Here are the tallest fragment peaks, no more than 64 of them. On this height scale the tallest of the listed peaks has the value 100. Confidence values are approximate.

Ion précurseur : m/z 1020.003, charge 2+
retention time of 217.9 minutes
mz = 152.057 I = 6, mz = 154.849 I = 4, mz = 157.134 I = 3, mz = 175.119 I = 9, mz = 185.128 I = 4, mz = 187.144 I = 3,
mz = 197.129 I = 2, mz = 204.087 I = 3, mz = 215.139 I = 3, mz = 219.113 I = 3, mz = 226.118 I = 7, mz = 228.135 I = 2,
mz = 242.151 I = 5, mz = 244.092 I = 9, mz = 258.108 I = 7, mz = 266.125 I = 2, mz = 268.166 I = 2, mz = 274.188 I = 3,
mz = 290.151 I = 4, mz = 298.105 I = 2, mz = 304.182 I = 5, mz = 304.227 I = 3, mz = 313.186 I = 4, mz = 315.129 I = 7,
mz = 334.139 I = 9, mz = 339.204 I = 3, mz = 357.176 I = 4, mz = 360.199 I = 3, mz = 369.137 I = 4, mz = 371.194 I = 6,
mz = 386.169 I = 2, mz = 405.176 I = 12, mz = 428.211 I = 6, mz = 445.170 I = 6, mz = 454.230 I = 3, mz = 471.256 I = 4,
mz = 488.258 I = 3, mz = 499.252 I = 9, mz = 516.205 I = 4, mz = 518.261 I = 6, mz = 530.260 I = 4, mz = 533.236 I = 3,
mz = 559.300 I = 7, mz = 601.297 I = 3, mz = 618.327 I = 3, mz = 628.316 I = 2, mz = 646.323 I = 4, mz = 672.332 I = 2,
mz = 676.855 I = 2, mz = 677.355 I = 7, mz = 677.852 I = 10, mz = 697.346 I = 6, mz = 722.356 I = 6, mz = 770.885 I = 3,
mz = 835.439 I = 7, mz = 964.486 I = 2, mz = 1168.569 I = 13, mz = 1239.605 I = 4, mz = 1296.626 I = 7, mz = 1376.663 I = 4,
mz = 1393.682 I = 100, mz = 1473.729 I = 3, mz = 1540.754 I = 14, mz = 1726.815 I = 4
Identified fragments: y1 175.119, y3 360.199, y4 488.258, y5 559.300, y6 722.356, y7 835.439, y8 964.486, y10 1168.569, y11 1239.605, y12 1296.626, y13 1393.682, y13(2+) 697.346, y14 1540.754, y14(2+) 770.885, y16 1726.815, b2 185.128, b3 313.186, b4 428.211, b5 499.252, b6 646.323, y13-17 1376.663, b6-18 628.316, a2 157.134, a5 471.256, a6 618.327, AF internal 219.113, PGA internal 226.118, LQ internal 242.151, QD internal 244.092, QDA internal 315.129, DAF internal 334.139, LQD internal 357.176, AFGE internal 405.176
Call: ALQDAFPGAFGELYAQNAR, 99%
Molecular formula: C92H135N25O28; Calculated monoisotopic mass: 2037.9908 Da; Explained intensity: 70%; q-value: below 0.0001; From protein: Glypican-1 (GPC1, A0A8I3WBP0)

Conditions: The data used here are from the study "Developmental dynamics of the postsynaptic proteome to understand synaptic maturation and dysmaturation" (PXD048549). The study's record names Callithrix jacchus and Mus musculus. Experimental condition: health: normal; time: adult; extract: postsynaptic density fraction. Digest: trypsin. The mass spectrometer used was Q Exactive HF-X, with HCD as the fragmentation method.